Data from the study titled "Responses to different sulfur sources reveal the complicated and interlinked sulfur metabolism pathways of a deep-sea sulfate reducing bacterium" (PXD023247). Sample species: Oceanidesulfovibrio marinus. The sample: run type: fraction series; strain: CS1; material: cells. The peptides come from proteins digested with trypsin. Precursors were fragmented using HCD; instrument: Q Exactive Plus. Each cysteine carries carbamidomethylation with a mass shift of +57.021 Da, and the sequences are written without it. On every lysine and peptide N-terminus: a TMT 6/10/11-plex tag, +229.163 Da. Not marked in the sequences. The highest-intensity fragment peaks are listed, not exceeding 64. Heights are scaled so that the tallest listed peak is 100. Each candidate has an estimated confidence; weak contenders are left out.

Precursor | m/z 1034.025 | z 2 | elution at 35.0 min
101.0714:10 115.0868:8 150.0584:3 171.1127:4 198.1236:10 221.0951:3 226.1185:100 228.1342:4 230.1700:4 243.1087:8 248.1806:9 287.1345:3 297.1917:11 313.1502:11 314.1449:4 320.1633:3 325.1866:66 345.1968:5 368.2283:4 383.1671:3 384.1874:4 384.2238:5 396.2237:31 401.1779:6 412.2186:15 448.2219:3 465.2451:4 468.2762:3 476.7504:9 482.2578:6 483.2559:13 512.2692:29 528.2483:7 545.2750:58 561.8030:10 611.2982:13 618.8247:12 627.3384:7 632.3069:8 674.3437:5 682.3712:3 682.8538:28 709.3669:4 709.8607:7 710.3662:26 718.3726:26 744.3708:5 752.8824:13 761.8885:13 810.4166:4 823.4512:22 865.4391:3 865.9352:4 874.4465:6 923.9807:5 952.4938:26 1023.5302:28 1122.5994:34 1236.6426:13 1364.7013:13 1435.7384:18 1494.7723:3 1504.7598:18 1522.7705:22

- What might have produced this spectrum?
  DHEVIEAVNQASPQVAM, very strong

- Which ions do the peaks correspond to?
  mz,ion
101.0714,imm Q
150.0584,y1
171.1127,int. AV
198.1236,int. PQ-CO
221.0951,y2
226.1185,int. PQ
228.1342,int. QV
230.1700,intact tag
243.1087,int. NQ
287.1345,int. QAS
313.1502,int. SPQ
314.1449,int. NQA
320.1633,y3
325.1866,int. PQV
345.1968,b1
384.1874,int. QASP
396.2237,int. PQVA
401.1779,int. NQAS
412.2186,int. SPQV
448.2219,y4
482.2578,b2
528.2483,y5-NH3
545.2750,y5
561.8030,b8 2+
611.2982,b3
618.8247,b9 2+
632.3069,y6
674.3437,b10-NH3 2+
682.3712,a4
682.8538,b10 2+
709.3669,b11-H2O 2+
709.8607,b11-NH3 2+
710.3662,b4
718.3726,b11 2+
752.8824,b12-H2O 2+
761.8885,b12 2+
810.4166,b13 2+
823.4512,b5
865.4391,b14-H2O 2+
865.9352,b14-NH3 2+
874.4465,b14 2+
923.9807,b15 2+
952.4938,b6
1023.5302,b7
1122.5994,b8
1236.6426,b9
1364.7013,b10
1435.7384,b11
1494.7723,a12
1504.7598,b12-H2O
1522.7705,b12

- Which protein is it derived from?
  IMP cyclohydrolase (DQK91_04830, A0A6P1ZNU9), residues 400 to 416.